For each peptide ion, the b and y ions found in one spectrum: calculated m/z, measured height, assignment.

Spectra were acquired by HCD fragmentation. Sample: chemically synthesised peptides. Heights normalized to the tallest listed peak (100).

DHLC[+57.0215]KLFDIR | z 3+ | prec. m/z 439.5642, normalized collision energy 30
• 175.119 — 11 y1
• 253.093 — 47 b2
• 275.653 — 2 y4++
• 288.203 — 100 y2
• 327.655 — 2 b5++
• 366.177 — 25 b3
• 384.197 — 9 b6++
• 396.242 — 2 y6++
• 403.230 — 20 y3
• 457.731 — 2 b7++
• 476.258 — 8 y7++
• 526.208 — 11 b4
• 532.800 — 7 y8++
• 550.298 — 48 y4
• 654.303 — 7 b5
• 663.382 — 20 y5
• 767.387 — 1 b6
• 791.477 — 7 y6
• 951.508 — 1 y7

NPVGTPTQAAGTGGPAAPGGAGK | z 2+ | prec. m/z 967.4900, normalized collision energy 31
• 147.113 — 2 y1
• 204.134 — 7 y2
• 212.103 — 17 b2
• 275.171 — 4 y3
• 311.171 — 23 b3
• 332.193 — 6 y4
• 368.193 — 11 b4
• 389.214 — 5 y5
• 469.241 — 18 b5
• 486.267 — 100 y6
• 557.304 — 13 y7
• 725.394 — 13 y9
• 733.373 — 5 y18++
• 782.416 — 10 y10
• 795.400 — 3 b8
• 839.437 — 12 y11
• 866.437 — 3 b9
• 910.469 — 5 y22++
• 940.485 — 7 y12
• 997.506 — 18 y13
• 1068.543 — 15 y14
• 1095.543 — 2 b12
• 1139.580 — 14 y15
• 1267.639 — 2 y16
• 1368.687 — 3 y17
• 1448.713 — 5 b17
• 1465.739 — 31 y18
• 1566.787 — 3 y19
• 1623.808 — 9 y20
• 1722.877 — 2 y21

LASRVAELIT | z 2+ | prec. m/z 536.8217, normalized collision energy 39
• 120.066 — 17 y1
• 185.128 — 3 b2
• 233.150 — 5 y2
• 364.208 — 2 b7++
• 428.262 — 4 b4
• 527.330 — 2 b5
• 598.367 — 5 b6
• 727.410 — 100 b7
• 840.494 — 50 b8
• 888.515 — 2 y8
• 953.578 — 3 b9

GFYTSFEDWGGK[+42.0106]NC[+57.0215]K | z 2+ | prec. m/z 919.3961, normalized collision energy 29
• 147.113 — 2 y1
• 205.097 — 14 b2
• 307.143 — 19 y2
• 368.160 — 100 b3
• 421.186 — 30 y3
• 469.208 — 18 b4
• 556.240 — 3 b5
• 591.292 — 11 y4
• 641.780 — 2 y10++
• 648.313 — 22 y5
• 685.296 — 8 y11++
• 705.335 — 63 y6
• 891.414 — 52 y7
• 1006.441 — 50 y8
• 1135.484 — 47 y9
• 1282.552 — 38 y10
• 1369.584 — 39 y11
• 1470.632 — 20 y12

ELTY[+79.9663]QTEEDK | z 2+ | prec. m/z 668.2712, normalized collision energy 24
• 147.113 — 6 y1
• 243.134 — 10 b2
• 262.140 — 10 y2
• 344.182 — 3 b3
• 391.182 — 11 y3
• 520.225 — 12 y4
• 547.208 — 100 y8++
• 587.211 — 2 b4
• 603.750 — 8 y9++
• 621.273 — 26 y5
• 749.331 — 24 y6
• 992.361 — 25 y7
• 1093.409 — 29 y8
• 1189.430 — 3 b9

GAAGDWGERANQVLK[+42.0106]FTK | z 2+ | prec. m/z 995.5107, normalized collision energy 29
• 129.066 — 4 b2
• 147.113 — 34 y1
• 200.103 — 4 b3
• 248.160 — 84 y2
• 372.151 — 4 b5
• 395.229 — 100 y3
• 543.242 — 5 b11++
• 558.231 — 6 b6
• 565.334 — 85 y4
• 607.271 — 28 b12++
• 656.805 — 15 b13++
• 678.419 — 44 y5
• 713.347 — 4 b14++
• 744.295 — 4 b8
• 777.487 — 10 y6
• 798.400 — 30 b15++
• 809.939 — 96 y13++
• 871.934 — 4 b16++
• 900.396 — 7 b9
• 922.458 — 7 b17++
• 931.481 — 6 y16++
• 1085.476 — 15 b11
• 1090.625 — 5 y9
• 1213.534 — 23 b12
• 1312.603 — 36 b13
• 1425.687 — 66 b14
• 1432.791 — 6 y12
• 1595.792 — 37 b15
• 1742.861 — 11 b16

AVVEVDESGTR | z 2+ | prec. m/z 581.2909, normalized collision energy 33
• 171.113 — 86 b2
• 175.119 — 8 y1
• 270.181 — 26 b3
• 276.167 — 2 y2
• 333.188 — 7 y3
• 382.183 — 2 y7++
• 399.224 — 19 b4
• 420.220 — 25 y4
• 496.238 — 4 y9++
• 498.292 — 1 b5
• 549.263 — 38 y5
• 664.290 — 76 y6
• 763.358 — 100 y7
• 892.401 — 95 y8
• 991.469 — 74 y9

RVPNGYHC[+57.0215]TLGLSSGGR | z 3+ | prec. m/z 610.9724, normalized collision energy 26
• 412.712 — 43 b7++
• 463.226 — 29 y5
• 492.727 — 43 b8++
• 543.251 — 57 b9++
• 572.780 — 29 y11++
• 576.310 — 14 y6
• 599.793 — 43 b10++
• 628.304 — 43 b11++
• 633.331 — 100 y7
• 684.846 — 14 b12++
• 687.357 — 43 b6
• 746.416 — 43 y8
• 824.416 — 14 b7
• 847.463 — 57 y9
• 1007.494 — 43 y10